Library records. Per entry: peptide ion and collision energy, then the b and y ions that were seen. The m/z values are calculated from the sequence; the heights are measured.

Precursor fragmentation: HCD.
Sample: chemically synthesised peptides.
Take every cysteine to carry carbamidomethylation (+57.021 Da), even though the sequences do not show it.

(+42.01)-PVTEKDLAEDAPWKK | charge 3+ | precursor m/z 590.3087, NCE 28
1140.542,13.0% b10;
944.484,16.0% y8;
896.472,10.0% b8;
873.446,26.0% y7;
825.435,18.0% b7;
815.428,48.0% y14++;
765.894,100.0% y13++;
744.404,22.0% y6;
715.370,17.0% y12++;
712.351,25.0% b6;
650.848,17.0% y11++;
629.377,18.0% y5;
558.340,32.0% y4;
472.745,9.0% y8++;
461.287,8.0% y3;
340.187,9.0% b3;
315.192,19.0% y5++;
279.674,10.0% y4++;
239.139,26.0% b2;
147.113,11.0% y1

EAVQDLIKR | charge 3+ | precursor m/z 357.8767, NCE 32
772.468,32.5% y6;
644.409,82.5% y5;
529.382,60.0% y4;
436.272,20.0% y7++;
416.298,95.0% y3;
386.737,32.5% y6++;
322.708,30.0% y5++;
303.214,100.0% y2;
265.195,27.5% y4++;
208.653,5.0% y3++;
201.087,5.0% b2;
175.119,72.5% y1

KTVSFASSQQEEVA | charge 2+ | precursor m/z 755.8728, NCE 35
1322.622,37.7% b12;
1193.580,34.0% b11;
1064.537,45.3% b10;
936.479,71.7% b9;
808.420,52.9% b8;
721.388,68.0% b7;
634.356,98.2% b6;
597.293,41.5% b11++;
563.319,58.5% b5;
532.772,30.2% b10++;
468.743,28.3% b9++;
416.250,24.5% b4;
329.218,43.4% b3;
189.123,100.0% y2

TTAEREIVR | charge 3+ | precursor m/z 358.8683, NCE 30
516.314,8.0% y4;
487.275,70.0% y8++;
436.751,100.0% y7++;
401.233,16.0% y6++;
387.271,5.0% y3;
336.711,12.0% y5++;
274.187,5.0% y2;
203.103,5.0% b2;
175.119,33.0% y1

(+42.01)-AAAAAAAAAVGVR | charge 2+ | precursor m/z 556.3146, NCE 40
927.537,5.0% y11;
856.500,35.0% y10;
785.463,49.0% y9;
714.426,52.0% y8;
643.389,42.0% y7;
611.315,3.0% b8;
572.352,29.0% y6;
540.278,6.0% b7;
501.314,19.0% y5;
469.241,13.0% b6;
430.277,10.0% y4;
398.203,33.0% b5;
331.209,12.0% y3;
327.166,70.0% b4;
274.187,3.0% y2;
256.129,100.0% b3;
185.092,77.0% b2;
175.119,38.0% y1

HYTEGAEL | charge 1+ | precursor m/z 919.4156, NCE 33
788.321,12.0% b7;
659.278,17.0% b6;
588.241,6.0% b5;
531.220,11.0% b4;
402.177,10.0% b3;
301.130,100.0% b2

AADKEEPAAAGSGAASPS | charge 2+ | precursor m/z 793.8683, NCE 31
1384.634,17.0% b16;
1297.602,9.0% b15;
1226.565,6.0% b14;
1155.528,3.0% b13;
1098.506,4.0% b12;
1011.474,4.0% b11;
954.453,13.0% b10;
943.448,6.0% y12;
883.416,15.0% b9;
812.378,6.0% b8;
741.341,8.0% b7;
692.821,4.0% b16++;
649.305,4.0% b15++;
644.289,15.0% b6;
633.284,3.0% y8;
613.786,11.0% b14++;
578.267,7.0% b13++;
576.262,1.0% y7;
549.757,3.0% b12++;
515.246,4.0% b5;
506.241,4.0% b11++;
489.230,3.0% y6;
477.730,4.0% b10++;
442.211,2.0% b9++;
361.172,1.0% y4;
290.135,26.0% y3;
203.103,100.0% y2;
143.081,2.0% b2

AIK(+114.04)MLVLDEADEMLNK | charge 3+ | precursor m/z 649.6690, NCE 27
1276.609,6.0% y11;
1177.541,30.0% y10;
1127.613,11.0% b9;
1064.456,98.0% y9;
998.570,18.0% b8;
949.430,49.0% y8;
883.543,24.0% b7;
881.939,31.0% y14++;
820.387,86.0% y7;
770.459,100.0% b6;
749.350,93.0% y6;
721.863,8.0% b12++;
671.391,49.0% b5;
634.323,24.0% y5;
589.274,11.0% y10++;
564.310,6.0% b9++;
558.307,8.0% b4;
532.732,4.0% y9++;
505.280,22.0% y4;
499.789,7.0% b8++;
427.266,12.0% b3;
385.733,5.0% b6++;
374.240,23.0% y3;
261.156,41.0% y2;
185.128,13.0% b2;
147.113,17.0% y1

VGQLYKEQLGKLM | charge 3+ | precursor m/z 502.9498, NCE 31
1222.686,4.0% y10;
1109.602,9.0% y9;
946.539,16.0% y8;
818.441,19.0% b7;
704.387,100.0% y12++;
689.398,7.0% b6;
679.396,2.0% b12++;
675.876,14.0% y11++;
611.847,59.0% y10++;
561.343,17.0% y5;
555.305,57.0% y9++;
473.773,26.0% y8++;
448.259,39.0% y4;
409.726,1.0% y7++;
398.240,6.0% b4;
391.237,8.0% y3;
285.156,42.0% b3;
263.142,30.0% y2;
157.097,28.0% b2;
150.058,18.0% y1

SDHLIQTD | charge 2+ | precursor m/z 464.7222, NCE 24
795.400,15.0% b7;
694.352,83.0% b6;
566.293,75.0% b5;
453.209,70.0% b4;
398.203,23.0% b7++;
363.151,8.0% y3;
347.680,11.0% b6++;
340.125,25.0% b3;
283.650,1.0% b5++;
235.092,100.0% y2;
203.066,2.0% b2;
134.045,45.0% y1

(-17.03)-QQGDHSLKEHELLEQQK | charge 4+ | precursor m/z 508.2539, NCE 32
887.483,9.0% y7;
878.418,7.0% b15++;
814.389,19.0% b14++;
758.441,29.0% y6;
749.868,21.0% b13++;
749.321,10.0% b7;
693.326,61.0% b12++;
645.357,92.0% y5;
641.344,9.0% y10++;
636.784,100.0% b11++;
636.237,7.0% b6;
597.639,66.0% y15+++;
577.296,6.0% y9++;
572.263,69.0% b10++;
549.205,10.0% b5;
543.262,12.0% b14+++;
540.290,28.0% y13+++;
532.273,76.0% y4;
512.775,8.0% y8++;
500.248,15.0% b13+++;
462.553,20.0% b12+++;
424.858,34.0% b11+++;
403.230,23.0% y3;
381.844,7.0% b10+++;
379.724,7.0% y6++;
323.182,12.0% y5++;
297.119,4.0% b3;
275.171,22.0% y2;
240.098,50.0% b2;
147.113,35.0% y1

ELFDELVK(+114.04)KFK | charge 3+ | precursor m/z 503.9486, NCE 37
1120.636,21.0% y8;
1005.609,31.0% y7;
876.567,47.0% y6;
763.482,91.0% y5;
664.414,97.0% y4;
634.356,39.0% y9++;
560.822,100.0% y8++;
503.308,52.0% y7++;
438.787,33.0% y6++;
422.276,40.0% y3;
382.245,21.0% y5++;
294.181,52.0% y2;
243.134,24.0% b2;
147.113,46.0% y1

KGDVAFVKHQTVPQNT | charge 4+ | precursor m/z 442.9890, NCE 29
845.488,6.0% b8;
768.420,13.0% b14++;
717.393,14.0% b7;
704.391,9.0% b13++;
655.864,100.0% b12++;
618.325,33.0% b6;
606.330,42.0% b11++;
555.806,17.0% b10++;
512.616,10.0% b14+++;
491.777,17.0% b9++;
471.256,55.0% b5;
469.930,13.0% b13+++;
437.579,34.0% b12+++;
423.248,12.0% b8++;
404.556,31.0% b11+++;
400.219,64.0% b4;
370.873,9.0% b10+++;
328.187,6.0% b9+++;
309.666,3.0% b6++;
301.151,23.0% b3;
234.108,12.0% y2;
186.124,4.0% b2;
120.066,66.0% y1